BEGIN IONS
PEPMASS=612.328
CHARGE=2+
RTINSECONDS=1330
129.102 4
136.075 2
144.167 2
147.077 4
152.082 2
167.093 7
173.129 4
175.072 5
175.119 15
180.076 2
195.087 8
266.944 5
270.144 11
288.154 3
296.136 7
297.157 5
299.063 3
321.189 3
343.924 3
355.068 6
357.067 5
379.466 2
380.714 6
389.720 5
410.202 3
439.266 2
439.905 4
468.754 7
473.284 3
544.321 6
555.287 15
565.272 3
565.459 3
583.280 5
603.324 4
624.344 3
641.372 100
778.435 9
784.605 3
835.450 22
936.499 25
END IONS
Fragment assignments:
m/z 175.119: y1 +R
m/z 473.284: y4 +QGI
m/z 544.321: y5 +A
m/z 641.372: y6 +P
m/z 321.189: y6^2+
m/z 778.435: y7 +H
m/z 389.720: y7^2+
m/z 835.450: y8 +G
m/z 936.499: y9 +T
m/z 468.754: y9^2+
m/z 175.072: b2 +SS
m/z 288.154: b3 +L
m/z 583.280: b6 +TGH
m/z 624.344: y6-NH3
m/z 270.144: b3-H2O
m/z 565.272: b6-H2O
m/z 147.077: a2
m/z 555.287: a6
m/z 603.324: prec-H2O^2+
m/z 167.093: internal GH-CO
m/z 195.087: internal GH
m/z 296.136: internal TGH
m/z 297.157: internal PAQ
Proposed peptides: {"SSLTGHPAQGIR": "99%"}
Theoretical neutral mass: 1222.6418 Da
Matched intensity: 81%
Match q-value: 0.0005
Protein: Elongation factor G, mitochondrial (PTSG_12775, F2UKF9)
Location: 557-568
Measured neutral mass: 1222.641 Da

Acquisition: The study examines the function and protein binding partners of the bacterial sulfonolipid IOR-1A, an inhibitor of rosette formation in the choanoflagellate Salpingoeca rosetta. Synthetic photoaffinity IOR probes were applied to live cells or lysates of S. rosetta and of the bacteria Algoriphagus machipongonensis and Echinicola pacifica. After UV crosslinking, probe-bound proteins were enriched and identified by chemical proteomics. The proteins underwent trypsin digestion.